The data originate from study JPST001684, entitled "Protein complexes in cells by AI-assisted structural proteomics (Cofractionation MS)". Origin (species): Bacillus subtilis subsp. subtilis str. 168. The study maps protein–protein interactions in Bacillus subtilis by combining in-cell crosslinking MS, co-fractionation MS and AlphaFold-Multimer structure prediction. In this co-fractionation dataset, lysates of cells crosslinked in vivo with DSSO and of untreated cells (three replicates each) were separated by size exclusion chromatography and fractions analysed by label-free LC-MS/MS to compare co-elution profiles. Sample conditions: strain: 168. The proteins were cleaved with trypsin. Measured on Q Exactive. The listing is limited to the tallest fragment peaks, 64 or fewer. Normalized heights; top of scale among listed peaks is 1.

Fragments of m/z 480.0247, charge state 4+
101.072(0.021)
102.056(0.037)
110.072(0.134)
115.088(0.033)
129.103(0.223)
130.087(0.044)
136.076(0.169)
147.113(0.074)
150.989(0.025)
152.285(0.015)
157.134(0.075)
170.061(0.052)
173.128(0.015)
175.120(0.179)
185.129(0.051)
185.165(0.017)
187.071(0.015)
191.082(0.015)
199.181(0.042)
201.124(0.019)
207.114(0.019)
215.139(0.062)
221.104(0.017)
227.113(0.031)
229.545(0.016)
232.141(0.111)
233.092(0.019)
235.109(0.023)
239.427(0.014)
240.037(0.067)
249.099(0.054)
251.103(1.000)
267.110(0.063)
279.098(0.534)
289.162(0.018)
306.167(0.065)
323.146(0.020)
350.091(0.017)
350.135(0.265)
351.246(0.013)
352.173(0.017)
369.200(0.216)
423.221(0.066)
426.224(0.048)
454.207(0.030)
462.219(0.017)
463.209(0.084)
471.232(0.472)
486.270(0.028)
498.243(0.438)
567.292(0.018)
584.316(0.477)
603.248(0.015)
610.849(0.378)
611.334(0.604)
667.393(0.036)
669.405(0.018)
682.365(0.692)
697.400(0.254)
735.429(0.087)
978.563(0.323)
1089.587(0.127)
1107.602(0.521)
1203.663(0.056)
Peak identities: y1 = 175.120; y2 = 289.162; y3 = 426.224; y6 = 735.429; y8 = 978.563; y9 = 1107.602; y10^2 = 610.849; y11^2 = 667.393; b4 = 471.232; b5 = 584.316; b6 = 697.400; y9-H2O = 1089.587; y10-NH3 = 1203.663; b4-NH3 = 454.207; b4-H2O^2 = 227.113; b5-NH3 = 567.292; a1 = 101.072; a6 = 669.405; internal-IESR = 486.270; Imm-E = 102.056; Imm-H = 110.072
Suggested sequence: QRADLLIESRPVLHNR
Match confidence: high, 99%
Not ruled out: none found
PTMs: none
Chemical formula: C82H141N29O24
Error: -0.4 ppm
Matched intensity: 38%
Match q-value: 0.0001
Protein's organism: Bacillus subtilis
Observed mass: 1916.070 Da
Order not shown by the fragments: Q1-D4, S9-R10, P11-L13